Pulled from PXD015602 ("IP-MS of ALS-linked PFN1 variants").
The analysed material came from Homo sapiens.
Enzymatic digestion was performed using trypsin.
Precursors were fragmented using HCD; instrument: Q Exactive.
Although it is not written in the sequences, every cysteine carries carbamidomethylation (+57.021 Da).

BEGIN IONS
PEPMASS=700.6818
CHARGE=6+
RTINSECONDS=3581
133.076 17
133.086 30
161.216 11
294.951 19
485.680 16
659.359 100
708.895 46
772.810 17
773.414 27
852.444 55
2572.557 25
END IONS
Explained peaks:
- y12(2+), 659.359
- y13(2+) +V, 708.895
- y14(2+) +E, 773.414
- y16(2+) +SA, 852.444
Best match: EELDKYWSQQIEESTTVVTTQSAEVGAAETTLTELRR
Probability: 0.60
Other candidates: other (prob. 0.40)
Measured neutral mass: 4198.047 Da